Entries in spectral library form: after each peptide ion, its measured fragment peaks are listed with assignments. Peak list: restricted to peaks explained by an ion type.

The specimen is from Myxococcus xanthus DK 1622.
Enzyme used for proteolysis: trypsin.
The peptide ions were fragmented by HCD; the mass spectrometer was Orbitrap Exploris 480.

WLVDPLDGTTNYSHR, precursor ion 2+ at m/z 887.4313
(272.1760, 60) a2+
(300.1710, 71) b2+
(312.1758, 4) y2+
(326.1705, 7) int. DPL
(328.1868, 4) int. LVD
(383.1923, 1) int. PLDG
(441.1985, 3) int. DPLD
(514.2669, 25) b4+
(525.7327, 2) y9++
(562.2750, 3) y4+
(582.2761, 2) y10++
(611.3174, 2) b5+
(621.7975, 5) y11-H2O++
(630.8025, 53) y11++
(676.3148, 5) y5+
(679.8091, 3) y12-NH3++
(688.3167, 20) y12++
(724.4001, 3) b6+
(728.8513, 1) y13-H2O++
(729.3554, 2) y13-H2O++ iso1
(737.8509, 18) y13++
(777.3646, 8) y6+
(794.3908, 7) y14++
(839.4321, 5) b7+
(878.4146, 11) y7+
(878.9232, 17) precursor-NH3++
(935.4336, 39) y8+
(997.4969, 2) b9+
(1033.4432, 2) y9-NH3+
(1050.4623, 22) y9+
(1163.5443, 9) y10+
(1260.5984, 100) y11+
(1474.6946, 29) y13+
Reliability: 99%